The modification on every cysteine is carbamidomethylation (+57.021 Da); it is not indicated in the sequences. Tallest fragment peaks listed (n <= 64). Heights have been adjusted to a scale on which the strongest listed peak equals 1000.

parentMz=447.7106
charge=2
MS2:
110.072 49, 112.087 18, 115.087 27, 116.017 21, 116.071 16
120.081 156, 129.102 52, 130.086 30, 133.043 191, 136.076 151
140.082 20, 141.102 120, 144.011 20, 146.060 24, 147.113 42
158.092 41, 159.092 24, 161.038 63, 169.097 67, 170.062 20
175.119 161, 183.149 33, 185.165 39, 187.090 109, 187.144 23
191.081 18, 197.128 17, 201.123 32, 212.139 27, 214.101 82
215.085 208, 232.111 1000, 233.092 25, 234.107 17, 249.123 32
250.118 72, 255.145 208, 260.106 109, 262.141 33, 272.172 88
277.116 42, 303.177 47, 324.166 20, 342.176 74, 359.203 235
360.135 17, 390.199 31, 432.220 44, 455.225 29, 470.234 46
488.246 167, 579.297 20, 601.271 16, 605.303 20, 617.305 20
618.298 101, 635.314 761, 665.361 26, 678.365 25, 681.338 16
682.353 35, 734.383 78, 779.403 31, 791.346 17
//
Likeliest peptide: CVFESPR (0.99)
Chemical formula: C38H59N11O12S
Monoisotopic mass: 893.4065 Da
Precursor error: +0.1 ppm
Bonds covered: 6 of 6
Annotated peaks: Imm-R-NH3 = 112.087, Imm-F = 120.081, a1 = 133.043, y1-NH3 = 158.092, y1 = 175.119, a2 = 232.111, FE-CO internal = 249.123, y2-NH3 = 255.145, b2 = 260.106, y2 = 272.172, FE internal = 277.116, y3-NH3 = 342.176, y3 = 359.203, y4-H2O = 470.234, y4 = 488.246, y5-H2O = 617.305, y5 = 635.314, y6 = 734.383

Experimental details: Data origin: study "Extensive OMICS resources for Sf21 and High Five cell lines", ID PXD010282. Organisms in this study: Spodoptera frugiperda and Trichoplusia ni. For digestion, trypsin was used. The software merged each recognised isotope cluster into one peak at charge 1.